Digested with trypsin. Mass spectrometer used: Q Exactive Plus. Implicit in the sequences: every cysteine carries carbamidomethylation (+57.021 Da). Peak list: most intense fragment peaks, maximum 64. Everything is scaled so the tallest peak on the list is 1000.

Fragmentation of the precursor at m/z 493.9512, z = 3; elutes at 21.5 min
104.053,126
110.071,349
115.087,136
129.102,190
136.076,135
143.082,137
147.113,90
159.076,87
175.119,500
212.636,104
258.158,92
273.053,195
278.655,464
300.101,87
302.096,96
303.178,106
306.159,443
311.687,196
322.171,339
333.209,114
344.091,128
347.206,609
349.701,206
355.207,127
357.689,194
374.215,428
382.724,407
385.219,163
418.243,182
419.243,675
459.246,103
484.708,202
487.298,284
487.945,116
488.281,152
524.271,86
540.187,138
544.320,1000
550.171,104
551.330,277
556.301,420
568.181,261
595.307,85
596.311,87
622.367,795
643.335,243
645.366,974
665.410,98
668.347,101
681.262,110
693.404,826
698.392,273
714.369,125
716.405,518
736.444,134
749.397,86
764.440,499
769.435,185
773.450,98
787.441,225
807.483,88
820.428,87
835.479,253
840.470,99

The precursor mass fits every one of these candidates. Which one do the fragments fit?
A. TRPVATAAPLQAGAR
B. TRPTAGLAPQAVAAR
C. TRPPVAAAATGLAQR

Candidate C. Match counts for b and y ions: 5 for A, 4 for B and 19 for C.

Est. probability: 99%
Fragment assignments: 115.087 is int AA-CO, 143.082 is int AA, 159.076 is int TG, 175.119 is y(1), 258.158 is b(2), 303.178 is y(2), 311.687 is b(6) 2+, 347.206 is b(7) 2+, 349.701 is y(7)-H2O 2+, 355.207 is b(3), 374.215 is y(3), 382.724 is b(8) 2+, 385.219 is y(8)-H2O 2+, 418.243 is b(9) 2+, 487.298 is y(4), 487.945 is prec-H2O 3+, 488.281 is prec-NH3 3+, 544.320 is y(5), 551.330 is b(5), 622.367 is b(6), 645.366 is y(6), 665.410 is a(7), 693.404 is b(7), 698.392 is y(7)-H2O, 716.405 is y(7), 736.444 is a(8), 764.440 is b(8), 769.435 is y(8)-H2O, 787.441 is y(8), 807.483 is a(9), 835.479 is b(9), 840.470 is y(9)-H2O